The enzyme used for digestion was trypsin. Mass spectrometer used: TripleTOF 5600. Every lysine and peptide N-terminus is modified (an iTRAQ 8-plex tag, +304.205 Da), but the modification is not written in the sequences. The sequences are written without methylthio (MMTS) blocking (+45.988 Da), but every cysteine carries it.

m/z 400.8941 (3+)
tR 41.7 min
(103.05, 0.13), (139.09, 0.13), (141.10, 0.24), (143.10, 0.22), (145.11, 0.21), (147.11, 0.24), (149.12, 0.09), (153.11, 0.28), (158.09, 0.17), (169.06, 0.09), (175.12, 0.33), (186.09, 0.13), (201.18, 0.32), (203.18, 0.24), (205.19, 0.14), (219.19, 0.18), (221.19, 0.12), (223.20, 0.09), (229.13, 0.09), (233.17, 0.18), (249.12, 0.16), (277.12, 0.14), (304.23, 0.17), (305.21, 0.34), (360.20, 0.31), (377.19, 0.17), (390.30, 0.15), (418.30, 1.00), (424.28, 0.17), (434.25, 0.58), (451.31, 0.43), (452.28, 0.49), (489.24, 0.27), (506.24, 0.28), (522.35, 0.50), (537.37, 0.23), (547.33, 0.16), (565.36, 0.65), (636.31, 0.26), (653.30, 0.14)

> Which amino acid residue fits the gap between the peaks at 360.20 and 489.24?
The separation is 129.04, consistent with glutamate (E) at residue mass 129.04.

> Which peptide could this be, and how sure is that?
FLFEGQR, high

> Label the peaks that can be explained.
b2 = 565.36, b1 = 452.28, tag ion = 305.21, y1 = 175.12, y3 = 360.20, y4 = 489.24, y5 = 636.31, a2 = 537.37, y1-NH3 = 158.09, a1 = 424.28

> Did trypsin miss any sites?
There are none.

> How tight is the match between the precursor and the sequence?
The m/z should be 400.8941 in theory, so the error is -0.1 ppm.

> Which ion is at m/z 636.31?
Ion: y5. m/z: 636.31. Corresponds to the last 5 residues (FEGQR), charge 1+.

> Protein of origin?
Small ubiquitin-related modifier 1 (SUMO1, P63165), residues 64 to 70; it is shared, with other genes numbering 1.